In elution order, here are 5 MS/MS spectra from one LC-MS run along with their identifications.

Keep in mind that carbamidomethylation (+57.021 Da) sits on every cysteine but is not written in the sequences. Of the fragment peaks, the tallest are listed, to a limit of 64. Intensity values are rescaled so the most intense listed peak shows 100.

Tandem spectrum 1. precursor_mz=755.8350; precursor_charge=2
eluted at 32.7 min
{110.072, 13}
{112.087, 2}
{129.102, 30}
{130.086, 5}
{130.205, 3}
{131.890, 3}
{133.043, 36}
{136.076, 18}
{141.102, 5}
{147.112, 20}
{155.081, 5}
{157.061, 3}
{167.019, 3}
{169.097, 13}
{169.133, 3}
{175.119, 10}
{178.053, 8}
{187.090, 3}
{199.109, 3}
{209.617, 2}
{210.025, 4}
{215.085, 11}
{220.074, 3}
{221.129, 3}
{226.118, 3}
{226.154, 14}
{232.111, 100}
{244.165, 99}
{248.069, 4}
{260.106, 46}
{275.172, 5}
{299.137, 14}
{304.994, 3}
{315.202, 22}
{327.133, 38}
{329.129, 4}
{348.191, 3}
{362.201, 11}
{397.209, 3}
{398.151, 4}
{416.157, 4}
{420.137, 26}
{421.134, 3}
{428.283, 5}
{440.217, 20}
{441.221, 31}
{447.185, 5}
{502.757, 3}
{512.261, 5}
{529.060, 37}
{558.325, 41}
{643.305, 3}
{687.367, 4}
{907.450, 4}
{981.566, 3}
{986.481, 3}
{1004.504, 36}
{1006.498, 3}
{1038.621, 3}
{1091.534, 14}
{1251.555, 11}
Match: CVCSPGYEPVSGAK
Estimated confidence: near certain
Next best: n/a
Calculated mass: 1509.6592 Da | Bonds covered: 9 of 13
Assignments: a2 = 232.111, b2 = 260.106, y6 = 558.325, y10 = 1004.504, a1 = 133.043, y1-H2O = 129.102, b3 = 420.137, y1 = 147.112, imm Y = 136.076, y11 = 1091.534, y12 = 1251.555, y4 = 362.201, internal-PGYE = 447.185, internal-PG = 155.081, y1-NH3 = 130.086, y3 = 275.172, y7 = 687.367, internal-CS = 248.069, y9 = 907.450, y10-H2O = 986.481, internal-PGYEPV = 643.305, y10²⁺ = 502.757, internal-CS-CO = 220.074

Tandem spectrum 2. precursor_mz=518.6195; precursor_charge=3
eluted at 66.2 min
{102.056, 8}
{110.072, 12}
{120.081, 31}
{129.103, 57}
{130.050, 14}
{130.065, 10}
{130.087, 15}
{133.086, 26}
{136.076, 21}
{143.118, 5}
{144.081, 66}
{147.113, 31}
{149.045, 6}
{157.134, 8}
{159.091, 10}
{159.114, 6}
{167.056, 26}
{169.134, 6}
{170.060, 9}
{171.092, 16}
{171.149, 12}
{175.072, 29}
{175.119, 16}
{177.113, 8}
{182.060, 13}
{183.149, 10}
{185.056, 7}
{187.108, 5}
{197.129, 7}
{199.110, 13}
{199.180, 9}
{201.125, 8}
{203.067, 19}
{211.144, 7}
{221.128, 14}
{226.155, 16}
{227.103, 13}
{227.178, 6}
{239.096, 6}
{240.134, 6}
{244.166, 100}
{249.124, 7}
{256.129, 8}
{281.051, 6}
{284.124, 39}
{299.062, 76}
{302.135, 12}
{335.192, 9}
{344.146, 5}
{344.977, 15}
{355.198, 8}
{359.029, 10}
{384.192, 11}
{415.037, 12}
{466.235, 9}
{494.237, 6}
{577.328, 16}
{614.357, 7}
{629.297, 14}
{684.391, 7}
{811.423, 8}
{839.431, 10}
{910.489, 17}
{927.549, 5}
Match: DSVVPEKLDDLVPK
Estimated confidence: very likely
Next best: n/a
Calculated mass: 1552.8348 Da | Bonds covered: 6 of 13
Assignments: y2 = 244.166, y1-H2O = 129.103, b3-H2O = 284.124, y1 = 147.113, a2 = 175.072, b2 = 203.067, y10²⁺ = 577.328, y2-H2O = 226.155, y1-NH3 = 130.087, b3 = 302.135, imm E = 102.056, internal-PEK = 355.198, b2-H2O = 185.056, y8 = 927.549, internal-LDD = 344.146

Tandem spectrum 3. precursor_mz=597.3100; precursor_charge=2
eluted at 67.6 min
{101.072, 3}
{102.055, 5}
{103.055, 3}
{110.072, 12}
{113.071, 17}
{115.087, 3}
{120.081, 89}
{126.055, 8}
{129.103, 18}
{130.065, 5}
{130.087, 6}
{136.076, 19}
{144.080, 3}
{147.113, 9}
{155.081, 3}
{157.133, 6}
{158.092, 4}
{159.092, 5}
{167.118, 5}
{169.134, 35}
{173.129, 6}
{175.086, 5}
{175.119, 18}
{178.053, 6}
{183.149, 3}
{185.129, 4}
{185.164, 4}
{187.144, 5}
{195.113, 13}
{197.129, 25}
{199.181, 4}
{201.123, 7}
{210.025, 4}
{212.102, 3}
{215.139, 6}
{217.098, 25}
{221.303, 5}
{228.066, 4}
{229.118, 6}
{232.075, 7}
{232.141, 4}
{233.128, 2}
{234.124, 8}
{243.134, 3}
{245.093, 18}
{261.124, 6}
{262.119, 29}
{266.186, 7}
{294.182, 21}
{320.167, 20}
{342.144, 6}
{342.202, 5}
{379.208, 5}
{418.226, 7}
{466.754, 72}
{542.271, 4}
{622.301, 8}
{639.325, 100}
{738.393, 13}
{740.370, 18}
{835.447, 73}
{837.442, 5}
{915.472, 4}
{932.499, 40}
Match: FNPPVPYFGR
Estimated confidence: near certain
Next best: n/a
Calculated mass: 1192.6029 Da | Bonds covered: 8 of 9
Assignments: y5 = 639.325, imm F = 120.081, y7 = 835.447, y8²⁺ = 466.754, y8 = 932.499, internal-PV-CO = 169.134, b2 = 262.119, internal-PV = 197.129, internal-PPV = 294.182, y5²⁺ = 320.167, imm Y = 136.076, y1 = 175.119, b2-NH3 = 245.093, y6 = 738.393, internal-PP = 195.113, a2 = 234.124, y5-NH3 = 622.301, y7²⁺ = 418.226, internal-PY = 261.124, b3-NH3 = 342.144, internal-PP-CO = 167.118, y3 = 379.208, y8-NH3 = 915.472, y2 = 232.141, y4 = 542.271, y1-NH3 = 158.092, internal-NP = 212.102, internal-PY-CO = 233.128

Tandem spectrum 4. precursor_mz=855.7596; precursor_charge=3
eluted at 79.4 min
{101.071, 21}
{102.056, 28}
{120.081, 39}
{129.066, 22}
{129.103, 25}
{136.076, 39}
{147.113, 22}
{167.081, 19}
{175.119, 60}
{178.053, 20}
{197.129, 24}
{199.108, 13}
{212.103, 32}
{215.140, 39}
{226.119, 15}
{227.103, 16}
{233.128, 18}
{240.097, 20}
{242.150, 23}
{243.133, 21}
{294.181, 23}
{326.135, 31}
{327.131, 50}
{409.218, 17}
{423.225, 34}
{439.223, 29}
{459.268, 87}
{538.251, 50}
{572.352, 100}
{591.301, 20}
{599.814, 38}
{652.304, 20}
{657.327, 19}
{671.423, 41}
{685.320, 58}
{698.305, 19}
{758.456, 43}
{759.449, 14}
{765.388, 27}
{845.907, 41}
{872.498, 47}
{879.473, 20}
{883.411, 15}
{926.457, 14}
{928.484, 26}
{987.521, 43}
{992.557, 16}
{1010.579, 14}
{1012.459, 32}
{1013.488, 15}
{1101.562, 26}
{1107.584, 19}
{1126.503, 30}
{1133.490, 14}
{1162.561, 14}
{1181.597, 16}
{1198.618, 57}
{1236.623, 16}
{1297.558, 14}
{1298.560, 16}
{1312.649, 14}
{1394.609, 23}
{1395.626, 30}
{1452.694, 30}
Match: GAIPPVEDFPTENPNDNSVLGNLR
Estimated confidence: near certain
Next best: n/a
Calculated mass: 2564.2507 Da | Bonds covered: 13 of 23
Assignments: y5 = 572.352, y4 = 459.268, y1 = 175.119, internal-PPVEDF = 685.320, y11 = 1198.618, internal-PND = 327.131, internal-PPVED = 538.251, y8 = 872.498, y7 = 758.456, y9 = 987.521, y6 = 671.423, imm F = 120.081, y11²⁺ = 599.814, internal-PPVE = 423.225, imm E = 102.056, y10 = 1101.562, b3 = 242.150, internal-PPV = 294.181, b2 = 129.066, a2 = 101.071, y11-NH3²⁺ = 591.301, y11-NH3 = 1181.597, y12 = 1312.649, b9 = 926.457, y21²⁺ = 1162.561

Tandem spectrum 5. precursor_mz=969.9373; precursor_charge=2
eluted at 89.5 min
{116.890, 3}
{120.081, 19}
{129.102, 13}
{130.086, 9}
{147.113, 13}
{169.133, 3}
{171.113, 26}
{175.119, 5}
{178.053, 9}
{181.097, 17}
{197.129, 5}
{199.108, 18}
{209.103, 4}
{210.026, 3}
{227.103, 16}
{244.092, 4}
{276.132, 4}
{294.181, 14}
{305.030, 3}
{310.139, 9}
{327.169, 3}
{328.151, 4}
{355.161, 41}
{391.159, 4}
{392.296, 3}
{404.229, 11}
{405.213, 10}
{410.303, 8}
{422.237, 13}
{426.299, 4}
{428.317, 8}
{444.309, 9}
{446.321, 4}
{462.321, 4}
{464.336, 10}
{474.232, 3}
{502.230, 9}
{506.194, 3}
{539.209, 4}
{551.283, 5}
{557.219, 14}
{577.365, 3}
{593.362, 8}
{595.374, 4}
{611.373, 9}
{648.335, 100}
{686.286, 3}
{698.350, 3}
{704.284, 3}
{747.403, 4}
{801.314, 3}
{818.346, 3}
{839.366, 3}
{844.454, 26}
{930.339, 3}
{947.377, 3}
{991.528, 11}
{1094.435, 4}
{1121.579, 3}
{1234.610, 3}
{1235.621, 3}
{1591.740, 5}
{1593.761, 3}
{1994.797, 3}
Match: PTEGGDFNEFPVPEQFK with an M+1 precursor
Estimated confidence: very likely
Next best: n/a
Calculated mass: 1936.8843 Da | Bonds covered: 12 of 16
Assignments: y5 = 648.335, internal-PEQ = 355.161, y7 = 844.454, a2 = 171.113, imm F = 120.081, b2 = 199.108, b2-H2O = 181.097, internal-PE = 227.103, b6 = 557.219, y2 = 294.181, y3 = 422.237, y1-H2O = 129.102, y1 = 147.113, y3-H2O = 404.229, y8 = 991.528, y3-NH3 = 405.213, y1-NH3 = 130.086, b3-H2O = 310.139, internal-PEQF = 502.230, internal-PV = 197.129, y4 = 551.283, internal-QF = 276.132, b6-H2O = 539.209, internal-FNE = 391.159, internal-NE = 244.092, b3 = 328.151, y6 = 747.403, b10 = 1094.435, b8-NH3 = 801.314, internal-PVPEQF = 698.350, b9 = 947.377, y10 13C = 1235.621, y10 = 1234.610, internal-PV-CO = 169.133, b7-H2O = 686.286, b7 = 704.284, b9-NH3 = 930.339

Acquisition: Species: Homo sapiens. Sample conditions: material: colon tissue; method: LC-MS/MS, Q Exactive HF. Fragmentation was done with HCD.